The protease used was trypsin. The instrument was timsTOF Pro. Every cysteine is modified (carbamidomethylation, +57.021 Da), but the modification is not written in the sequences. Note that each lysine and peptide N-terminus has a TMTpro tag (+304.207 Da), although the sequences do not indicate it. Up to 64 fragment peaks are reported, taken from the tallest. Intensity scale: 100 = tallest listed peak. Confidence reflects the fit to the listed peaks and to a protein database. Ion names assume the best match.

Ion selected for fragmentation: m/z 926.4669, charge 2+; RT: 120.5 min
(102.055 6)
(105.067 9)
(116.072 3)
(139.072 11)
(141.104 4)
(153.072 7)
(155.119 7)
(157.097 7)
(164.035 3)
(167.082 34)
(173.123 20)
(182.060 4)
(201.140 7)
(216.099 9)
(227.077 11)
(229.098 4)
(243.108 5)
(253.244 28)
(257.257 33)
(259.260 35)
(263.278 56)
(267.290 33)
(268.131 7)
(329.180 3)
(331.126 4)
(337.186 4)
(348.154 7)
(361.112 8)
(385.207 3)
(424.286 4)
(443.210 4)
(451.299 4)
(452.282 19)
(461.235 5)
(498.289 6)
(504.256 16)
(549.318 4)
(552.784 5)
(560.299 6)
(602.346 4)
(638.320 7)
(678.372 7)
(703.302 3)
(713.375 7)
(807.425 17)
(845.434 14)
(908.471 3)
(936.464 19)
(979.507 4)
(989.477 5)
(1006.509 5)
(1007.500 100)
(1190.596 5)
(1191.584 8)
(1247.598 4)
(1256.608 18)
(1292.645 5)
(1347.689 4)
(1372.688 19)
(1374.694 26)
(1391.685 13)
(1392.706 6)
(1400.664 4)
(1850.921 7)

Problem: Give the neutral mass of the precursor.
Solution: By the relation M = (m/z − 1.00728) × 2, M is 1850.919 Da.

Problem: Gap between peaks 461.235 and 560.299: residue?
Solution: A residue mass of 99.068, that of valine (V), matches the observed gap of 99.064.

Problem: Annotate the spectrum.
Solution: y3 = 348.154; y4 = 461.235; y5 = 560.299; y8 = 845.434; y13 = 1400.664; b1 = 452.282; b3 = 678.372; b4 = 807.425; b5 = 936.464; b6 = 1007.500; b8 = 1191.584; b9 = 1292.645; b10 = 1391.685; y2-H2O = 243.108; y3-NH3 = 331.126; b6-H2O = 989.477; a1 = 424.286; a5 = 908.471; a6 = 979.507; int. LSQ = 329.180; int. PSTV = 385.207; int. PSTVL = 498.289; E immonium = 102.055

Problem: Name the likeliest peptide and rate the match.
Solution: FPEEEAPSTVLSQN
Posterior probability: 99%